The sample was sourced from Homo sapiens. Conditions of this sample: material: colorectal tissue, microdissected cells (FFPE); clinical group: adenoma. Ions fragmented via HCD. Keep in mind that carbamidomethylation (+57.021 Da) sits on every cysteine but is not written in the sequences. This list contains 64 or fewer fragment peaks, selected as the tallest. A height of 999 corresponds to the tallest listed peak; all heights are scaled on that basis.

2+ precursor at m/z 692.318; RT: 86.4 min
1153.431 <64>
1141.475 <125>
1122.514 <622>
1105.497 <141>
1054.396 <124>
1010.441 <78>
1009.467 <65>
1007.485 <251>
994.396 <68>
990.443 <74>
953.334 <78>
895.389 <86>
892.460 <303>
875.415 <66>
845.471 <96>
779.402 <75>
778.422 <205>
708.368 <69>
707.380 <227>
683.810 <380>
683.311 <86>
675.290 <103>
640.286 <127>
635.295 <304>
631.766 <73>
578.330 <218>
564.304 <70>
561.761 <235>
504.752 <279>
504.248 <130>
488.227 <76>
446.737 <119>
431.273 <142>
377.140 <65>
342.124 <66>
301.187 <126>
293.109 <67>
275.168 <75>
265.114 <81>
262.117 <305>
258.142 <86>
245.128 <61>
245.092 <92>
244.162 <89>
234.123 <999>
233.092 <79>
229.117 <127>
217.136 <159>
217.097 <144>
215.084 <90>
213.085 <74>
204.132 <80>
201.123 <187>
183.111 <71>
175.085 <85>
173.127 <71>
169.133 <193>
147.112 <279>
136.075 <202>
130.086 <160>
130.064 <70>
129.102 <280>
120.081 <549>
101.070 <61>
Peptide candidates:
1. NFDDNAEFRQK - confident
Modifications: none
Formula: C59H86N18O21
Monoisotopic mass: 1382.6215 Da
Explained intensity: 60%
Bond coverage: 9 of 10
Protein: Succinate--CoA ligase [GDP-forming] subunit beta, mitochondrial (SUCLG2, Q96I99)
Position in protein: 261-271
Species: Homo sapiens
Stretches of unproven order: E7-F8
Annotated peaks:
immonium Q 101.070
immonium F 120.081
y1-H2O 129.102
y1-NH3 130.086
y1 147.112
a2 234.123
b2-NH3 245.092
y2-NH3 258.142
b2 262.117
y2 275.168
b3 377.140
y3 431.273
y7²⁺ 446.737
y8²⁺ 504.248
y9²⁺ 561.761
y10²⁺ 635.295
parent-H2O²⁺ 683.311
parent-NH3²⁺ 683.810
y5 707.380
y6 778.422
y7 892.460
y8 1007.485
y9-NH3 1105.497
y9 1122.514